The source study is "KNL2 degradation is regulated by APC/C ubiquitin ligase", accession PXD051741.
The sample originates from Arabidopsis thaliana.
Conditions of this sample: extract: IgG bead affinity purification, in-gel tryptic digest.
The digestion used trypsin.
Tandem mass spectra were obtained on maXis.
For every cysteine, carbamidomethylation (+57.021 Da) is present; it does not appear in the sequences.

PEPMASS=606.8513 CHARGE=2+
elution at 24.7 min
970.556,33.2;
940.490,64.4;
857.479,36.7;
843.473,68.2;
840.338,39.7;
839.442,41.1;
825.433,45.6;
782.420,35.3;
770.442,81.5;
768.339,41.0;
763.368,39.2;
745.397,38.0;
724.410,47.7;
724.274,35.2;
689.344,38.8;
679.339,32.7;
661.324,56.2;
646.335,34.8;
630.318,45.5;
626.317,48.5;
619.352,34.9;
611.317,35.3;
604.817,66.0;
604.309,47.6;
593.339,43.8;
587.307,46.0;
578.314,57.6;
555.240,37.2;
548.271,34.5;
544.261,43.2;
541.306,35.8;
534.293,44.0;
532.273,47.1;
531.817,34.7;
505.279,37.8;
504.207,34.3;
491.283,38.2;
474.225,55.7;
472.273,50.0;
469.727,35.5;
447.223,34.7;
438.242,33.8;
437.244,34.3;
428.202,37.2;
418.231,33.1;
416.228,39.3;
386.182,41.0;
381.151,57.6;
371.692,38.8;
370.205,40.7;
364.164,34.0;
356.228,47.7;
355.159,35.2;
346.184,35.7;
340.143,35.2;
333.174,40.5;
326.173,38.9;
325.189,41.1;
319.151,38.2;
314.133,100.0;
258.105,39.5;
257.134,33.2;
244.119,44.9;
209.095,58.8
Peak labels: 333.174 -> y3, 356.228 -> b3, 447.223 -> y4, 541.306 -> y10-17^2, 770.442 -> y7, 857.479 -> y8, 970.556 -> y9
Putative peptide: NKLSPILNDAK
Estimated probability: 90%
Close rivals: none close
Calculated monoisotopic mass: 1211.6874 Da
Mass error: +0.5 ppm
Share of listed intensity explained: 11%
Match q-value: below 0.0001
Source protein: 26S proteasome non-ATPase regulatory subunit 2 homolog A (RPN1A, Q9SIV2)
Location: 504-514
Precursor neutral mass: 1211.688 Da